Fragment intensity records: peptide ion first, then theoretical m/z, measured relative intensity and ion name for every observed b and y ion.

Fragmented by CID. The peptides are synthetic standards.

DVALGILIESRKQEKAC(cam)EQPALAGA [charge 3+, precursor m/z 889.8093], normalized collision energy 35
- 286.140 | 9 [b3];
- 331.198 | 3 [y4];
- 399.224 | 10 [b4];
- 402.235 | 3 [y5];
- 456.245 | 10 [b5];
- 499.287 | 17 [y6];
- 558.279 | 6 [y11++];
- 569.329 | 10 [b6];
- 584.340 | 4 [b11++];
- 627.346 | 7 [y7];
- 648.388 | 2 [b12++];
- 682.413 | 13 [b7];
- 712.417 | 10 [b13++];
- 756.389 | 14 [y8];
- 776.938 | 26 [b14++];
- 795.497 | 22 [b8];
- 872.444 | 78 [y16++];
- 876.504 | 17 [b16++];
- 916.419 | 5 [y9];
- 924.540 | 7 [b9];
- 936.965 | 9 [y17++];
- 956.520 | 14 [b17++];
- 987.456 | 6 [y10];
- 993.507 | 19 [y18++];
- 1011.572 | 11 [b10];
- 1021.041 | 17 [b18++];
- 1050.049 | 31 [y19++];
- 1085.070 | 100 [b19++];
- 1106.591 | 14 [y20++];
- 1115.551 | 7 [y11];
- 1133.597 | 13 [b20++];
- 1135.102 | 54 [y21++];
- 1167.673 | 9 [b11];
- 1169.115 | 47 [b21++];
- 1191.644 | 19 [y22++];
- 1225.657 | 47 [b22++];
- 1244.594 | 5 [y12];
- 1261.176 | 6 [b23++];
- 1276.697 | 3 [y24++];
- 1289.687 | 3 [b24++];
- 1295.768 | 1 [b12];
- 1372.653 | 2 [y13];
- 1423.827 | 2 [b13];
- 1500.748 | 1 [y14];
- 1552.869 | 1 [b14];
- 1680.964 | 1 [b15];
- 1872.923 | 1 [y17]

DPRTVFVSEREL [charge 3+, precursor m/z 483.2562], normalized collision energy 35
- 185.098 | 1 [b3++];
- 209.126 | 1 [y3++];
- 213.087 | 1 [b2];
- 235.622 | 1 [b4++];
- 261.145 | 1 [y2];
- 273.648 | 1 [y4++];
- 285.156 | 4 [b5++];
- 317.164 | 39 [y5++];
- 358.690 | 21 [b6++];
- 366.698 | 26 [y6++];
- 369.188 | 1 [b3];
- 417.246 | 19 [y3];
- 440.232 | 30 [y7++];
- 451.740 | 24 [b8++];
- 470.236 | 2 [b4];
- 489.766 | 1 [y8++];
- 516.261 | 5 [b9++];
- 540.290 | 1 [y9++];
- 546.288 | 24 [y4];
- 569.304 | 19 [b5];
- 594.312 | 7 [b10++];
- 618.341 | 1 [y10++];
- 633.320 | 100 [y5];
- 658.833 | 37 [b11++];
- 666.867 | 1 [y11++];
- 716.373 | 34 [b6];
- 732.389 | 15 [y6];
- 815.441 | 15 [b7];
- 879.457 | 5 [y7];
- 902.473 | 1 [b8]

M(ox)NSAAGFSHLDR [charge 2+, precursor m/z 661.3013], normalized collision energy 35
- 262.086 | 16 [b2];
- 290.146 | 8 [y2];
- 349.118 | 10 [b3];
- 403.230 | 15 [y3];
- 416.209 | 3 [y7++];
- 420.155 | 5 [b4];
- 451.728 | 4 [y8++];
- 460.190 | 1 [b9++];
- 487.246 | 6 [y9++];
- 491.192 | 8 [b5];
- 530.762 | 21 [y10++];
- 540.289 | 22 [y4];
- 548.213 | 3 [b6];
- 574.245 | 1 [b11++];
- 587.784 | 4 [y11++];
- 627.321 | 48 [y5];
- 695.282 | 4 [b7];
- 774.389 | 20 [y6];
- 782.314 | 2 [b8];
- 831.411 | 100 [y7];
- 902.448 | 71 [y8];
- 919.373 | 7 [b9];
- 973.485 | 47 [y9];
- 1032.457 | 9 [b10];
- 1060.517 | 27 [y10];
- 1147.484 | 15 [b11];
- 1174.560 | 2 [y11]

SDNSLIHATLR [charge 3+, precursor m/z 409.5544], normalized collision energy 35
- 144.605 | 1 [y2++];
- 175.119 | 5 [y1];
- 195.129 | 1 [y3++];
- 203.066 | 13 [b2];
- 230.648 | 1 [y4++];
- 288.203 | 1 [y2];
- 299.177 | 7 [y5++];
- 317.109 | 1 [b3];
- 355.719 | 7 [y6++];
- 384.188 | 1 [b7++];
- 389.251 | 1 [y3];
- 412.261 | 1 [y7++];
- 419.706 | 1 [b8++];
- 455.777 | 13 [y8++];
- 460.288 | 3 [y4];
- 470.230 | 1 [b9++];
- 512.799 | 100 [y9++];
- 517.225 | 1 [b5];
- 526.772 | 1 [b10++];
- 570.312 | 7 [y10++];
- 597.347 | 2 [y5];
- 630.309 | 1 [b6];
- 710.431 | 1 [y6];
- 767.368 | 1 [b7];
- 823.515 | 1 [y7]

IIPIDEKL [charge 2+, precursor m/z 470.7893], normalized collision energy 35
- 227.175 | 28 [b2];
- 260.197 | 1 [y2];
- 309.179 | 1 [y5++];
- 324.228 | 1 [b3];
- 357.705 | 62 [y6++];
- 389.239 | 2 [y3];
- 405.242 | 1 [b7++];
- 414.247 | 1 [y7++];
- 437.312 | 1 [b4];
- 504.266 | 1 [y4];
- 552.339 | 1 [b5];
- 617.350 | 1 [y5];
- 681.382 | 1 [b6];
- 714.403 | 100 [y6];
- 809.477 | 1 [b7];
- 827.487 | 1 [y7]

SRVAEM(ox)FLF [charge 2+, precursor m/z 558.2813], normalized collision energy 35
- 166.086 | 5 [y1];
- 244.140 | 1 [b2];
- 272.148 | 1 [b5++];
- 279.170 | 4 [y2];
- 343.209 | 1 [b3];
- 345.666 | 1 [b6++];
- 414.246 | 2 [b4];
- 419.200 | 18 [b7++];
- 426.239 | 6 [y3];
- 475.742 | 100 [b8++];
- 543.289 | 3 [b5];
- 573.274 | 1 [y4];
- 690.324 | 4 [b6];
- 702.317 | 1 [y5];
- 773.354 | 1 [y6];
- 837.392 | 17 [b7];
- 872.422 | 1 [y7];
- 950.476 | 26 [b8];
- 1028.523 | 1 [y8]

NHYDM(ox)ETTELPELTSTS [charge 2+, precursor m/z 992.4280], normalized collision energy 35
- 294.130 | 1 [y3];
- 395.177 | 1 [y4];
- 415.172 | 1 [b3];
- 508.261 | 1 [y5];
- 530.199 | 1 [b4];
- 625.753 | 1 [b10++];
- 637.304 | 1 [y6];
- 674.280 | 1 [b11++];
- 677.235 | 1 [b5];
- 734.357 | 65 [y7];
- 738.801 | 4 [b12++];
- 795.343 | 8 [b13++];
- 806.277 | 3 [b6];
- 845.867 | 20 [b14++];
- 847.441 | 21 [y8];
- 889.383 | 4 [b15++];
- 907.325 | 4 [b7];
- 935.407 | 1 [y16++];
- 939.907 | 7 [b16++];
- 976.483 | 3 [y9];
- 1008.373 | 3 [b8];
- 1077.531 | 3 [y10];
- 1137.415 | 26 [b9];
- 1178.579 | 2 [y11];
- 1250.499 | 100 [b10];
- 1307.621 | 1 [y12];
- 1347.552 | 2 [b11];
- 1454.657 | 1 [y13];
- 1476.595 | 6 [b12];
- 1589.679 | 12 [b13];
- 1690.726 | 3 [b14];
- 1732.747 | 1 [y15]

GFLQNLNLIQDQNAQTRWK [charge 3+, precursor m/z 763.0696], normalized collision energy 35
- 245.150 | 1 [y3++];
- 295.674 | 1 [y4++];
- 318.181 | 9 [b3];
- 333.192 | 1 [y2];
- 359.703 | 1 [y5++];
- 395.222 | 1 [y6++];
- 446.240 | 3 [b4];
- 452.243 | 2 [y7++];
- 489.293 | 1 [y3];
- 516.273 | 5 [y8++];
- 560.283 | 4 [b5];
- 573.786 | 7 [y9++];
- 590.341 | 1 [y4];
- 637.815 | 15 [y10++];
- 673.367 | 14 [b6];
- 694.357 | 13 [y11++];
- 718.399 | 3 [y5];
- 750.900 | 11 [y12++];
- 787.410 | 2 [b7];
- 807.921 | 100 [y13++];
- 900.494 | 2 [b8];
- 903.480 | 2 [y7];
- 978.008 | 10 [b17++];
- 1013.578 | 2 [b9];
- 1031.538 | 3 [y8];
- 1071.048 | 5 [b18++];
- 1115.590 | 1 [y18++];
- 1141.636 | 1 [b10];
- 1146.565 | 1 [y9];
- 1256.663 | 1 [b11];
- 1274.624 | 1 [y10];
- 1384.722 | 1 [b12];
- 1498.765 | 1 [b13];
- 1500.792 | 1 [y12];
- 1569.802 | 1 [b14]